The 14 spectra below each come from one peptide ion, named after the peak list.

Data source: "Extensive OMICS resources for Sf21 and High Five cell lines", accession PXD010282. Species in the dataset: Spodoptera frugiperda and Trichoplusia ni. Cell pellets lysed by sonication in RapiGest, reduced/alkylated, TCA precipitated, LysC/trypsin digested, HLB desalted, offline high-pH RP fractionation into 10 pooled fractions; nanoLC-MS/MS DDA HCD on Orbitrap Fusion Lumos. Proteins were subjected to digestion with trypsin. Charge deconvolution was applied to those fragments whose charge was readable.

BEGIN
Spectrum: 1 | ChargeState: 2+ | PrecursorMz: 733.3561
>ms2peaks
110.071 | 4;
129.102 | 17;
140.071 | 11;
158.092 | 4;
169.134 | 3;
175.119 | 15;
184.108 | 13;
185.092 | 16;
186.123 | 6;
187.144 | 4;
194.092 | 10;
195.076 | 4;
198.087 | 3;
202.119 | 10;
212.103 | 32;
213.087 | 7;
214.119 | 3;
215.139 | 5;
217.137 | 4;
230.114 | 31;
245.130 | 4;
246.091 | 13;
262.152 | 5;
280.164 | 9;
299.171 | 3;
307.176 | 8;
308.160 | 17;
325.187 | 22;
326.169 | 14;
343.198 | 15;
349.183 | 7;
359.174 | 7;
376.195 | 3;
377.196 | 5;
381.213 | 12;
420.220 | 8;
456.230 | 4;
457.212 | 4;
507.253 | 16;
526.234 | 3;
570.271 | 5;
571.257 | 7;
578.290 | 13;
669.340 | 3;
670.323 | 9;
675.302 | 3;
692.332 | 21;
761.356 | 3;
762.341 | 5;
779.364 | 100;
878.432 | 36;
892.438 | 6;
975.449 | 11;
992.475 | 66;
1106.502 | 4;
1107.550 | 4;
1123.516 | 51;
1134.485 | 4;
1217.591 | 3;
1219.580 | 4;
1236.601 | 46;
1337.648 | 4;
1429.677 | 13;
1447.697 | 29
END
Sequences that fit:
- QTLMNVSNASASSR (prob. 99%)
Precursor neutral mass: 1464.698 Da; Stretches of unproven order: none
Annotation: y(8) (779.364); y(10) (992.475); y(11) (1123.516); y(12) (1236.601); y(9) (878.432); b(2)-H2O (212.103); b(2) (230.114); b(3)-H2O (325.187); y(7) (692.332); y(5) (507.253); y(1) (175.119); b(3) (343.198); b(3)-NH3 (326.169); int MN (246.091); y(6) (578.290); y(10)-NH3 (975.449); a(2) (202.119); b(6)-NH3 (670.323); y(4) (420.220); b(2)-NH3 (213.087); int LMN (359.174); y(3) (349.183); b(5)-NH3 (571.257); int NV-CO (186.123); b(5)-H2O (570.271); y(8)-NH3 (762.341); y(2) (262.152); int TL (215.139); b(4)-NH3 (457.212); y(13) (1337.648); int LM-CO (217.137); y(12)-NH3 (1219.580); int LM (245.130); int TL-CO (187.144); y(1)-NH3 (158.092); b(4)-H2O (456.230); y(8)-H2O (761.356); int NV (214.119); y(7)-NH3 (675.302)

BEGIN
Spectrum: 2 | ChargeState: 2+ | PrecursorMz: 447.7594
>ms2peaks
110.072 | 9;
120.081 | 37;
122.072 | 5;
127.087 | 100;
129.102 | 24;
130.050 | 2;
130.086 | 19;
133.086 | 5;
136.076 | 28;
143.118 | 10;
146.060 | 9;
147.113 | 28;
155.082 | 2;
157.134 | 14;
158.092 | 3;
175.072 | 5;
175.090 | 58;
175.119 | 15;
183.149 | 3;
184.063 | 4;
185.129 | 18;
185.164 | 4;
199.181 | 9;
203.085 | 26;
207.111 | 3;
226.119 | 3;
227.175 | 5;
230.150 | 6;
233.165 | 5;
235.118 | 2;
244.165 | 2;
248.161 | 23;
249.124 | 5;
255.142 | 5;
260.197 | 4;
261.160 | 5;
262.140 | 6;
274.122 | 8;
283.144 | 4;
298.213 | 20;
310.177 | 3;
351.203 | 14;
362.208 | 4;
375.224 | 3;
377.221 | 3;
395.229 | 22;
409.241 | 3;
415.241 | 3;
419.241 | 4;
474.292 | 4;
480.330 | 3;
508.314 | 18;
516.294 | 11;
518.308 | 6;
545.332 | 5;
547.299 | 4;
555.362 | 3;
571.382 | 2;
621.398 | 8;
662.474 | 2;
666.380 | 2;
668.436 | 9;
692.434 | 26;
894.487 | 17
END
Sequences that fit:
- AMAILFTK (prob. 99%)
Precursor neutral mass: 893.504 Da; Stretches of unproven order: A1-M2
Annotation: a(2) (175.090); immonium F (120.081); y(1) (147.113); y(6) (692.434); b(2) (203.085); y(1)-H2O (129.102); y(2) (248.161); y(3) (395.229); int AIL (298.213); y(1)-NH3 (130.086); y(4) (508.314); b(3) (274.122); y(5) (621.398); y(2)-H2O (230.150); int LFT (362.208); y(3)-H2O (377.221)

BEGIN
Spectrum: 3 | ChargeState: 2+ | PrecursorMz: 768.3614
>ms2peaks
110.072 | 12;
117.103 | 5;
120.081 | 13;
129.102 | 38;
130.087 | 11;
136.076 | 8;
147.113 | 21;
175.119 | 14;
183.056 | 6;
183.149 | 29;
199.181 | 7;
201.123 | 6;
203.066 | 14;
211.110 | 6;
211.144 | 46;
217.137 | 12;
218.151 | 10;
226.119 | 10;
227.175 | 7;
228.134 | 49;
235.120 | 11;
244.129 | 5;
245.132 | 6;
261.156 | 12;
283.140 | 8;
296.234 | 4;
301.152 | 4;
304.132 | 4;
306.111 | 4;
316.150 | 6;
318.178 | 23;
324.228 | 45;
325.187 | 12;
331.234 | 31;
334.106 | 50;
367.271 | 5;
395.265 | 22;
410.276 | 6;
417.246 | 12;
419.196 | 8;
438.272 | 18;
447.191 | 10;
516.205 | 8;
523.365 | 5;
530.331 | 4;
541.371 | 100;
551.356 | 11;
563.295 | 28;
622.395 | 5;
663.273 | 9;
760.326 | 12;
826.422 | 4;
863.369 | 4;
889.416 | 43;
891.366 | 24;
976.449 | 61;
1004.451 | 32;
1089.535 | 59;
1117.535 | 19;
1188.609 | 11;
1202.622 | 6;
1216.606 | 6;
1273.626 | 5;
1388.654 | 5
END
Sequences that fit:
- SDMILSPNDWTTR (prob. 99%)
Precursor neutral mass: 1534.708 Da; Stretches of unproven order: S1-D2, P7-D9, W10-T12
Annotation: y(8) (976.449); y(9) (1089.535); b(3) (334.106); y(7) (889.416); y(4) (563.295); b(2) (203.066); y(1) (175.119); b(4) (447.191); a(4) (419.196); y(10) (1202.622); a(3) (306.111)

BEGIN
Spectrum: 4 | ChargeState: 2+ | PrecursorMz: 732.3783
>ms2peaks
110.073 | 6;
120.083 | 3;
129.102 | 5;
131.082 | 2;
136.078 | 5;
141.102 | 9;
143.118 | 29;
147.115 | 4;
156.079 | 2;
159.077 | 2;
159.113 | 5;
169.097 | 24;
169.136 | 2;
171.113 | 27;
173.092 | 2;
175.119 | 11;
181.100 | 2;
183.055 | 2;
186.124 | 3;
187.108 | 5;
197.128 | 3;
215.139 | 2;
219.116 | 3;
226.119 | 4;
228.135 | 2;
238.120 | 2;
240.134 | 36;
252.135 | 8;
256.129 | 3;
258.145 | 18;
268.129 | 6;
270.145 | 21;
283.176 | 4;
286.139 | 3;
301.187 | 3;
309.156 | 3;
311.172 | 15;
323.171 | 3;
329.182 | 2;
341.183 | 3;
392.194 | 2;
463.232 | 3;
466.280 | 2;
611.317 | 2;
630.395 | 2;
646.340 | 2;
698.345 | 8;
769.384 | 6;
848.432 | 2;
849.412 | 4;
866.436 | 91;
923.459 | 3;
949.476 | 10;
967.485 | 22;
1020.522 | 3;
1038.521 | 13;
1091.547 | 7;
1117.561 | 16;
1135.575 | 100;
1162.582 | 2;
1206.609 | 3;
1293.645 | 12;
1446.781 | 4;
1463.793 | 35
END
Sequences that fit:
- AVSAPATPASTTFSR (prob. 99%)
Protein: Tensin isoform X1 (LOC118278387, A0A9R0EV09); Precursor neutral mass: 1462.742 Da; Stretches of unproven order: A1-V2, T11-S14
Annotation: y(11) (1135.575); y(8) (866.436); b(3)-H2O (240.134); a(2) (143.118); b(2) (171.113); int AP (169.097); y(9) (967.485); int PAT (270.145); b(3) (258.145); y(11)-H2O (1117.561); b(4)-H2O (311.172); y(10) (1038.521); y(13) (1293.645); y(1) (175.119); y(9)-H2O (949.476); int AP-CO (141.102); y(6) (698.345); int PAT-H2O (252.135); y(7) (769.384); int VS (187.108); int VS-CO (159.113); y(8)-NH3 (849.412); y(12) (1206.609); immonium F (120.083); int APAT (341.183); a(4) (301.187); int SAP (256.129); b(4) (329.182); int AT (173.092); y(5) (611.317); y(3)-NH3 (392.194); int SA (159.077); y(8)-H2O (848.432); int SAP-H2O (238.120); int SA-CO (131.082)

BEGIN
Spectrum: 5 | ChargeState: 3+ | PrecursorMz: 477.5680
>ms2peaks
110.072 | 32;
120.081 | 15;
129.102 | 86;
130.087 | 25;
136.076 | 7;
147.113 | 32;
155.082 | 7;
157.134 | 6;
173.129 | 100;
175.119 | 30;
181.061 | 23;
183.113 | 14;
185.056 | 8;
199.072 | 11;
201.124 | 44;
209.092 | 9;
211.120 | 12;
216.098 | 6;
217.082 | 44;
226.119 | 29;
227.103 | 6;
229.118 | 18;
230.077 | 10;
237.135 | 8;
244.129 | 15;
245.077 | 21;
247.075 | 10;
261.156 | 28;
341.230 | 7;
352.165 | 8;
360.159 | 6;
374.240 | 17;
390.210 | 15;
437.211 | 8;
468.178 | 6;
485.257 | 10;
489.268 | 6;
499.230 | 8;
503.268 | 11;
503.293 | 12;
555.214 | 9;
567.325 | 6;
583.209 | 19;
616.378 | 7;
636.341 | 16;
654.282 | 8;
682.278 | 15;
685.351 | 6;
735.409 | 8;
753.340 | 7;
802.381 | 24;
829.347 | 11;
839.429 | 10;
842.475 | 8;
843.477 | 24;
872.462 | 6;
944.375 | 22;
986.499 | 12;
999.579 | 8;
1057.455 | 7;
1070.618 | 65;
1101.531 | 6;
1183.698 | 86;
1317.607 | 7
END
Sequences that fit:
- IDNTDHVFDLNK (prob. 99%)
Precursor neutral mass: 1429.682 Da; Stretches of unproven order: N3-D5
Annotation: y(1)-H2O (129.102); a(2) (201.124); y(1) (147.113); immonium H (110.072); y(2) (261.156); y(1)-NH3 (130.087); b(2) (229.118); y(3) (374.240); y(5) (636.341); immonium F (120.081); y(2)-NH3 (244.129); y(6) (735.409); int DHV (352.165); int DHVF (499.230); b(9) (1057.455); y(11) (1317.607); y(7) (872.462); y(4) (489.268)

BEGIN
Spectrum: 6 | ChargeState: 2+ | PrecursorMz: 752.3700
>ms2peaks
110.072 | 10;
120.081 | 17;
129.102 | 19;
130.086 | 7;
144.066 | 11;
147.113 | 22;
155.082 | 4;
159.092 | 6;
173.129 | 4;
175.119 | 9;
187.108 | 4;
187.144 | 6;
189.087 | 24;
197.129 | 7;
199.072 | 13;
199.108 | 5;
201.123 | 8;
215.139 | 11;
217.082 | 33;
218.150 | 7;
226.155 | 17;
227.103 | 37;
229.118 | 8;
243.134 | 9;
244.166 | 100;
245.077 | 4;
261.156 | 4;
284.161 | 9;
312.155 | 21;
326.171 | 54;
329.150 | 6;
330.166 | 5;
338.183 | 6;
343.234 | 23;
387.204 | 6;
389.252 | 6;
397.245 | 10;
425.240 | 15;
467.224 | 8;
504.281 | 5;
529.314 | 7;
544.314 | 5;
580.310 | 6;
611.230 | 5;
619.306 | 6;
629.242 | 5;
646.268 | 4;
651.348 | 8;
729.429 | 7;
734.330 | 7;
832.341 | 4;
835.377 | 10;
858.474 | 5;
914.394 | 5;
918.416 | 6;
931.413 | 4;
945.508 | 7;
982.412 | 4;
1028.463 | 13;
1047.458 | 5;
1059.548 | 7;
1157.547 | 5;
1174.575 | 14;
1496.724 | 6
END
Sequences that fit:
- DTIDNSESLWVPK (prob. 99%)
Precursor neutral mass: 1502.725 Da; Stretches of unproven order: D1-T2, S8-L9
Annotation: y(2) (244.166); b(2) (217.082); a(2) (189.087); y(3) (343.234); y(1) (147.113); b(3)-H2O (312.155); y(1)-H2O (129.102); y(2)-H2O (226.155); y(10) (1174.575); b(2)-H2O (199.072); int TI (215.139); int ID (229.118); int SL (201.123); y(4) (529.314); y(8) (945.508); y(1)-NH3 (130.086); y(6) (729.429); int VP (197.129); y(9) (1059.548); int SLW (387.204); immonium W (159.092); int TI-CO (187.144); y(10)-NH3 (1157.547); y(7) (858.474); b(6)-NH3 (629.242); b(3) (330.166); int SL-CO (173.129); b(6) (646.268)

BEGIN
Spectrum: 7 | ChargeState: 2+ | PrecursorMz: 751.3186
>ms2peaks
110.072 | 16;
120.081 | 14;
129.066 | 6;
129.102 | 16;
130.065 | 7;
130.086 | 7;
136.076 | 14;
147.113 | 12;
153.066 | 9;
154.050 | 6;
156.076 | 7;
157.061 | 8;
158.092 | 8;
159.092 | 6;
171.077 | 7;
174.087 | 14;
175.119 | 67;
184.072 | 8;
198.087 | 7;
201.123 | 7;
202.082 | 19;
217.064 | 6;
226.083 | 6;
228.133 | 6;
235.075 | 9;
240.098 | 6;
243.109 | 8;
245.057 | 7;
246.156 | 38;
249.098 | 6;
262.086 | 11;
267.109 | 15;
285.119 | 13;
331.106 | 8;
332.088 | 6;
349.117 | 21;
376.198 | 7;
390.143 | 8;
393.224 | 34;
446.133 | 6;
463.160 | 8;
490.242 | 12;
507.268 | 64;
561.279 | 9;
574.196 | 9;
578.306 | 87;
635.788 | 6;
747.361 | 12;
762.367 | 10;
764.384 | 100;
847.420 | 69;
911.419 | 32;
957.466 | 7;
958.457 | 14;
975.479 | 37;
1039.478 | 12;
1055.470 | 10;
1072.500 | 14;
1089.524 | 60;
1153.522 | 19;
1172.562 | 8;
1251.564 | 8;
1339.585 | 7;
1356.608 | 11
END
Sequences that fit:
- NSM[Oxidation]NQM[Oxidation]WANFAR (prob. 99%)
Precursor neutral mass: 1500.623 Da; Stretches of unproven order: N1-S2
Annotation: y(6) (764.384); y(5) (578.306); y(7)-CH4SO (847.420); y(1) (175.119); y(4) (507.268); y(9)-CH4SO (1089.524); y(2) (246.156); y(8)-CH4SO (975.479); y(3) (393.224); y(7) (911.419); b(3) (349.117); b(2) (202.082); y(9) (1153.522); a(2) (174.087); immonium F (120.081); b(3)-CH4SO (285.119); y(6)-NH3 (747.361); y(8) (1039.478); y(4)-NH3 (490.242); int M[Oxidation]N (262.086); int SM[Oxidation] (235.075); b(5)-NH3 (574.196); y(5)-NH3 (561.279); int M[Oxidation]NQ (390.143); b(3)-H2O (331.106); y(1)-NH3 (158.092); b(4) (463.160); b(2)-H2O (184.072); int NQ (243.109); y(3)-NH3 (376.198); b(3)-NH3 (332.088); b(4)-NH3 (446.133); int SM[Oxidation]-H2O (217.064); immonium W (159.092)

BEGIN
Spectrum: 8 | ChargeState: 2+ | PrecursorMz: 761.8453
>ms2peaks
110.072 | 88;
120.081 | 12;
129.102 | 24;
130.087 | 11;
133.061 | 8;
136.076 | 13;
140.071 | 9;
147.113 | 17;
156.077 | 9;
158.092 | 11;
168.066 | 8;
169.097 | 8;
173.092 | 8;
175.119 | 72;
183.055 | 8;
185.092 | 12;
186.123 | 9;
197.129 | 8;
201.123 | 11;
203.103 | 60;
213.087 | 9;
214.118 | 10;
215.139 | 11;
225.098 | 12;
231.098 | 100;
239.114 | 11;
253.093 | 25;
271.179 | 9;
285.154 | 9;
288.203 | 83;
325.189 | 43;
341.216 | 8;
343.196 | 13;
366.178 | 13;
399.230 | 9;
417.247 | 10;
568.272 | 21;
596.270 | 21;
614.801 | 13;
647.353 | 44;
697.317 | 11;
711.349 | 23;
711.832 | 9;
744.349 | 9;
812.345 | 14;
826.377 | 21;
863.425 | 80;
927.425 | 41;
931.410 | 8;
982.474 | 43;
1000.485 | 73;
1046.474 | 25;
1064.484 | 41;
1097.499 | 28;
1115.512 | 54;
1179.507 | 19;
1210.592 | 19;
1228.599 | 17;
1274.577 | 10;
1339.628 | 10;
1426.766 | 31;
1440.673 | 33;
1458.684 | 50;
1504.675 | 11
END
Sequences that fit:
- TELDHTDFM[Oxidation]EIR (prob. 99%)
Precursor neutral mass: 1521.676 Da; Stretches of unproven order: T1-E2, F8-M9
Annotation: b(2) (231.098); immonium H (110.072); y(2) (288.203); y(7)-CH4SO (863.425); y(8)-CH4SO (1000.485); y(1) (175.119); a(2) (203.103); y(9)-CH4SO (1115.512); y(5)-CH4SO (647.353); y(7) (927.425); y(8) (1064.484); int DH (253.093); y(8)-H2O (1046.474); y(5) (711.349); a(5) (568.272); b(5) (596.270); y(6) (826.377); y(9) (1179.507); y(10)-CH4SO (1228.599); b(7) (812.345); int LDH (366.178); int DH-CO (225.098); immonium F (120.081); y(1)-NH3 (158.092); b(6) (697.317); int HT (239.114); y(3) (417.247); y(10)-H2O (1274.577); y(2)-NH3 (271.179); b(2)-H2O (213.087)

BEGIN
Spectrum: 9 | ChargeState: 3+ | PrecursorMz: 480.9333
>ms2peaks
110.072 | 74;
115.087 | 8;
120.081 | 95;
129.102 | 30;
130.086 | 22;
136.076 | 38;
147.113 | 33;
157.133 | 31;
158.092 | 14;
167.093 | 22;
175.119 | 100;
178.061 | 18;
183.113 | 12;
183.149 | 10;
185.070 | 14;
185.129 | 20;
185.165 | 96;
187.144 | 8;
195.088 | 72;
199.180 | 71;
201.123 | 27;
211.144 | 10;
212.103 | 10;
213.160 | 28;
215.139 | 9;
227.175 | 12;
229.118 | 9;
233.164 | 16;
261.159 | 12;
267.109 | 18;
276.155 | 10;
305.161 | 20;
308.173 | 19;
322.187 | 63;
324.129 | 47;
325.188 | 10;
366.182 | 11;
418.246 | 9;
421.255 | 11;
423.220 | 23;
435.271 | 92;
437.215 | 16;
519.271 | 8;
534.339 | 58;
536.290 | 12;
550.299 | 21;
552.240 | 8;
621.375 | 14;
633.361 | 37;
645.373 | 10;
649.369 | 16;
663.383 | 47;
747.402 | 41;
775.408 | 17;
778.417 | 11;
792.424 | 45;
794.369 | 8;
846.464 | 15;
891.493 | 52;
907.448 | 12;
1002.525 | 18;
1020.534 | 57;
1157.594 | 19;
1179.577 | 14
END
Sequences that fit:
- LLGHEVEEVLFR (prob. 99%)
Precursor neutral mass: 1439.778 Da; Stretches of unproven order: none
Annotation: y(1) (175.119); int VL-CO (185.165); immonium F (120.081); y(3) (435.271); immonium H (110.072); int GH (195.088); a(2) (199.180); y(2) (322.187); y(4) (534.339); y(8) (1020.534); y(7) (891.493); int GHE (324.129); y(5) (663.383); y(6) (792.424); int VL (213.160); int EV-CO (201.123); int GH-CO (167.093); b(5) (550.299); y(2)-NH3 (305.161); int LGH (308.173); y(9) (1157.594); int HE (267.109); y(8)-H2O (1002.525); b(6) (649.369); int LF-CO (233.164); int LGHE (437.215); y(1)-NH3 (158.092); a(6) (621.375); b(8) (907.448); b(2) (227.175); int LF (261.159); b(7) (778.417); b(4) (421.255); b(6)++ (325.188); y(5)-H2O (645.373); y(3)-NH3 (418.246); int EV (229.118)

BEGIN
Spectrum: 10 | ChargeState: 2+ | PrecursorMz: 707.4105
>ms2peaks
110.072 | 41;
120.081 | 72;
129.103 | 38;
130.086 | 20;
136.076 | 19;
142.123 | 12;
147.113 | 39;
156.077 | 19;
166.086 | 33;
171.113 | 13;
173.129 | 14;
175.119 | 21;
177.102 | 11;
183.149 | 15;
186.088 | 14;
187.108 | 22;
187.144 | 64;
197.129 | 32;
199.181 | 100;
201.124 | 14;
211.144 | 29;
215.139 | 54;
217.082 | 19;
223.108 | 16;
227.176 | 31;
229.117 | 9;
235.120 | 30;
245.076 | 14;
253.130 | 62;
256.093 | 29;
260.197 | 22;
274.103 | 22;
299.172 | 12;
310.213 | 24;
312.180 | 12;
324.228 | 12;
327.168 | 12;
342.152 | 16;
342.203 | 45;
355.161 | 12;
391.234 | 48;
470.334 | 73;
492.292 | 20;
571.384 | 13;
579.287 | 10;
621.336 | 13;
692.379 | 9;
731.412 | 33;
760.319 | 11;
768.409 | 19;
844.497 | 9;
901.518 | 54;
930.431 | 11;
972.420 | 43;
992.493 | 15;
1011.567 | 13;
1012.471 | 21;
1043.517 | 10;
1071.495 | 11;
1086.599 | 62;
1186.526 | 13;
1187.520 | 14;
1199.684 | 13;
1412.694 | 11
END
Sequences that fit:
- LTIGQGIC[Carbamidomethyl]TPLLK (prob. 99%)
Precursor neutral mass: 1412.806 Da; Stretches of unproven order: L1-T2, G4-Q5, P10-L11
Annotation: y(4) (470.334); a(2) (187.144); y(10) (1086.599); y(8) (901.518); b(2) (215.139); y(1) (147.113); y(1)-H2O (129.103); y(6) (731.412); b(2)-H2O (197.129); b(3)-H2O (310.213); y(2) (260.197); y(1)-NH3 (130.086); y(9)-H2O (1011.567); y(5) (571.384); y(11) (1199.684); int IGQ (299.172); int PLL (324.228); y(7) (844.497)

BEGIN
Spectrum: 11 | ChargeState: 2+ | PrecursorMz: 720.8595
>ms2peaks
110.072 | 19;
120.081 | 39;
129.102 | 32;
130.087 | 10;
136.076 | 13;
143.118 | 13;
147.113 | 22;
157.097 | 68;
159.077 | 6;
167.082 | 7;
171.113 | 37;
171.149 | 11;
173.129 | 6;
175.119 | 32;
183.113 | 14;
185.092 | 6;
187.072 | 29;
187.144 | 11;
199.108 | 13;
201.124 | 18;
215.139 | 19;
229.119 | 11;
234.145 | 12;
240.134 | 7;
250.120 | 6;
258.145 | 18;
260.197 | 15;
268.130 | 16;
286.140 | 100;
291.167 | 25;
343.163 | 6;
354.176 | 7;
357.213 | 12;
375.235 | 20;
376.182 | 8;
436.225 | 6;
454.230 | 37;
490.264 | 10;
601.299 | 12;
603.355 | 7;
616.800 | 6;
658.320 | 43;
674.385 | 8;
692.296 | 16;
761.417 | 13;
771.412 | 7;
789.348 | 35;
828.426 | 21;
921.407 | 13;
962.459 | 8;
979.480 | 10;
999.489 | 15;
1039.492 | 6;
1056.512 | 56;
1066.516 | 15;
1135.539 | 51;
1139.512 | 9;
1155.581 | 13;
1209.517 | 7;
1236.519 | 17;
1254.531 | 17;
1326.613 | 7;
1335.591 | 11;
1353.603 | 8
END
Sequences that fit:
- VGEVGGNGLGFYGSK (prob. 99%)
Precursor neutral mass: 1439.704 Da; Stretches of unproven order: V1-G2, G6-N7
Annotation: b(3) (286.140); b(2) (157.097); y(11) (1056.512); y(6) (658.320); immonium F (120.081); y(4) (454.230); int GL (171.113); a(2) (129.102); int GE (187.072); y(3) (291.167); y(1) (147.113); y(8) (828.426); int EV-CO (201.124); a(3) (258.145); b(3)-H2O (268.130); y(10) (999.489); y(12) (1155.581); int GL-CO (143.118); immonium Y (136.076); y(2) (234.145); y(5) (601.299); int EV (229.119); y(1)-NH3 (130.087); y(7) (771.412); int GEVG (343.163); int GE-CO (159.077); y(11)-NH3 (1039.492)

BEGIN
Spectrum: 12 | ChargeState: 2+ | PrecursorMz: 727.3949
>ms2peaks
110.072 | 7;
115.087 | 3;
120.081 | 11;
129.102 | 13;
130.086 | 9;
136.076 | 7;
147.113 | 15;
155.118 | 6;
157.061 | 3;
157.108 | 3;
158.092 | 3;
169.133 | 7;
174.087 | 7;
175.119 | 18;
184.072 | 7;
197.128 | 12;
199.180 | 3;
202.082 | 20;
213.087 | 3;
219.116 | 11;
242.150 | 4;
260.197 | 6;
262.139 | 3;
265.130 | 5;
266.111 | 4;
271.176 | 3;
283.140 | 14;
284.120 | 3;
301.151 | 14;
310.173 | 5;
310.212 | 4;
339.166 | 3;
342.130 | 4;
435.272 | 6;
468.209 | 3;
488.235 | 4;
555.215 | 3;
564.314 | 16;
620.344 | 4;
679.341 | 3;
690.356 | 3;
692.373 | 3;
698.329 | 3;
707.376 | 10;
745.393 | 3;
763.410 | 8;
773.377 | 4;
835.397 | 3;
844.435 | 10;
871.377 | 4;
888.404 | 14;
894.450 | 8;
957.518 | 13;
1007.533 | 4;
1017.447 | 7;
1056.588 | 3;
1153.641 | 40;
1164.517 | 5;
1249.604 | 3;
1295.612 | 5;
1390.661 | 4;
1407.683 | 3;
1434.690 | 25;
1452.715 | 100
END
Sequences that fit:
- NSVPVLHSSAAMLK (prob. 99%)
Precursor neutral mass: 1452.775 Da; Stretches of unproven order: N1-S2, S9-M12
Annotation: y(11) (1153.641); b(2) (202.082); y(1) (147.113); b(3) (301.151); b(3)-H2O (283.140); y(1)-H2O (129.102); y(9) (957.518); y(8) (844.435); y(7) (707.376); y(1)-NH3 (130.086); a(2) (174.087); b(2)-H2O (184.072); immonium H (110.072); y(2) (260.197); y(6) (620.344); int PVL (310.212); y(10) (1056.588); y(7)-NH3 (690.356)

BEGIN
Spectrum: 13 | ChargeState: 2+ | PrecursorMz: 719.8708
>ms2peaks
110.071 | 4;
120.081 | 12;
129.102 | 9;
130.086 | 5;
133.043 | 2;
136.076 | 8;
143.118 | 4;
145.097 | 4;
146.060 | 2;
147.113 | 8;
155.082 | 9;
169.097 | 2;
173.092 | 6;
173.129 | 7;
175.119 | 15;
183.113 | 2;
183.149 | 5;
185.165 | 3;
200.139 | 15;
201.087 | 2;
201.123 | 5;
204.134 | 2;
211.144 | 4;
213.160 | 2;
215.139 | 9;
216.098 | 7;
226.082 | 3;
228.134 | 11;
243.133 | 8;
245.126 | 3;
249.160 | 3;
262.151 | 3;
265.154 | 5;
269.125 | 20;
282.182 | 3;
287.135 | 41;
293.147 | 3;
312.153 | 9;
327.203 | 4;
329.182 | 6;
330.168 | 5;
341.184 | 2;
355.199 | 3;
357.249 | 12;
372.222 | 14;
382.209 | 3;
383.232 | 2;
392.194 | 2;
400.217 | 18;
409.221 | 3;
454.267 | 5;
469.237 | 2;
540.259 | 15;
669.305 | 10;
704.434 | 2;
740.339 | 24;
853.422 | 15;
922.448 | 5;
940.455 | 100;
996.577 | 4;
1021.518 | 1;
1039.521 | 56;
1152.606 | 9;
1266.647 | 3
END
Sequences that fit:
- ATNLVSLAEMFSR (prob. 99%)
Protein: Immunoglobulin-binding protein 1 (LOC118270875, A0A9R0D6U0); Precursor neutral mass: 1437.727 Da; Stretches of unproven order: A1-T2
Annotation: y(8) (940.455); y(9) (1039.521); b(3) (287.135); y(6) (740.339); b(3)-H2O (269.125); b(4) (400.217); int NL-CO (200.139); y(4) (540.259); y(1) (175.119); y(7) (853.422); a(4) (372.222); immonium F (120.081); int NL (228.134); y(5) (669.305); b(2)-H2O (155.082); y(10) (1152.606); int SL-CO (173.129); int TN (216.098); int TNL (329.182); b(2) (173.092); int SL (201.123); y(8)-H2O (922.448); a(2) (145.097); int NLV (327.203); y(11) (1266.647); int LV-CO (185.165); y(2)-NH3 (245.126); y(2) (262.151); b(4)-H2O (382.209); y(3) (409.221); int SL-H2O (183.113); y(3)-NH3 (392.194); int AE (201.087); int LV (213.160); y(9)-H2O (1021.518)

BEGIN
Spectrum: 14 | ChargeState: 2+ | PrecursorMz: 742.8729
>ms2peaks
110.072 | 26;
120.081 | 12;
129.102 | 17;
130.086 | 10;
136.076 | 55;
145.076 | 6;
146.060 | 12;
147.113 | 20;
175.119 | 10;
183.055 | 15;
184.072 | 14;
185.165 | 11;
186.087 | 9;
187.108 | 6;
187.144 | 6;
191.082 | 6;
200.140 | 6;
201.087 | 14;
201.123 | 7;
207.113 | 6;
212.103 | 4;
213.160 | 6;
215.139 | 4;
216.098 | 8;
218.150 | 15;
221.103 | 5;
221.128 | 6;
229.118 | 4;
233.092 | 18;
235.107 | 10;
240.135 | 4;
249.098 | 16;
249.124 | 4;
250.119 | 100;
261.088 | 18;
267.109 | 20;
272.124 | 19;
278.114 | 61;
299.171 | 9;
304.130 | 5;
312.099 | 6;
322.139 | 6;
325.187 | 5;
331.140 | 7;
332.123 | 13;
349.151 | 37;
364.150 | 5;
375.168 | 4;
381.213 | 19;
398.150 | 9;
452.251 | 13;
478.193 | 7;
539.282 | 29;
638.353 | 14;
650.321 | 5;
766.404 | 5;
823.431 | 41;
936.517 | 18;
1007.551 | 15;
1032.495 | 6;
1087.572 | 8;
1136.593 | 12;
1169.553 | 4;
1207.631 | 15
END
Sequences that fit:
- NYAEALGQVSAYAK (prob. 99%)
Precursor neutral mass: 1483.731 Da; Stretches of unproven order: N1-Y2
Annotation: a(2) (250.119); b(2) (278.114); immonium Y (136.076); y(8) (823.431); b(3) (349.151); y(5) (539.282); y(1) (147.113); int AEA (272.124); y(3) (381.213); y(9) (936.517); b(2)-NH3 (261.088); y(1)-H2O (129.102); y(10) (1007.551); y(12) (1207.631); y(2) (218.150); int AE (201.087); y(6) (638.353); y(4) (452.251); b(3)-NH3 (332.123); y(11) (1136.593); int YA (235.107); y(1)-NH3 (130.086); int GQ (186.087); int LGQ (299.171); b(4) (478.193); y(2)-NH3 (201.123); b(3)-H2O (331.140); int SAY (322.139); int YA-CO (207.113); int VS (187.108); y(2)-H2O (200.140); int SAY-H2O (304.130); int YAE (364.150); y(7) (766.404)